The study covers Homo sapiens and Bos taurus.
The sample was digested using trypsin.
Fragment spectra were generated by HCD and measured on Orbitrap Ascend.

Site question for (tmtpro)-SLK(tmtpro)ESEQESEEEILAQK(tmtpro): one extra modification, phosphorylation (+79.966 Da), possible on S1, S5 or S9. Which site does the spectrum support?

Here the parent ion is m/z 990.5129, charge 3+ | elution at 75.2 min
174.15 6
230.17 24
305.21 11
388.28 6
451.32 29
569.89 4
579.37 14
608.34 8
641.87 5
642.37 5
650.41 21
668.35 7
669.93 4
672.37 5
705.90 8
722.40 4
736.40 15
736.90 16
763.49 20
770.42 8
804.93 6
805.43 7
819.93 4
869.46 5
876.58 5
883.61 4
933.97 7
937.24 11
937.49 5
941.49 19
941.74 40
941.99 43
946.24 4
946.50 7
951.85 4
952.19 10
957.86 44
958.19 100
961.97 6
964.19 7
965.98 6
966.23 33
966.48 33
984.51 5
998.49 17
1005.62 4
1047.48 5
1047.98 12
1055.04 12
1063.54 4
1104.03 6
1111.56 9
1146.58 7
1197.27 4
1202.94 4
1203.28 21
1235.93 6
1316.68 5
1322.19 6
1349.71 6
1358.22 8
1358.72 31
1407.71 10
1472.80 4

(tmtpro)-SLK(tmtpro)ESEQES(ph)EEEILAQK(tmtpro), with S9 as the site. Judged by b6^2+ at 641.87, b7^2+ at 705.90 and b8^2+ at 770.42, the fit is to S9 and not to S5. What is seen for b6^2+ at 641.87, b7^2+ at 705.90 and b8^2+ at 770.42 fits S9 and does not fit S1.

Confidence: 99%
Annotated peaks:
451.32 y1
579.37 y2
650.41 y3
763.49 y4
876.58 y5
1005.62 y6
641.87 b6^2+
705.90 b7^2+
770.42 b8^2+
1047.48 b12^2+
1104.03 b13^2+
804.93 b9-98^2+
869.46 b10-98^2+
933.97 b11-98^2+
998.49 b12-98^2+
1055.04 b13-98^2+
957.86 p-98^3+
984.51 p-18^3+
305.21 intact tag
642.37 b6^2+ M+1
805.43 b9-98^2+ M+1
958.19 p-98^3+ M+1
1047.98 b12^2+ M+1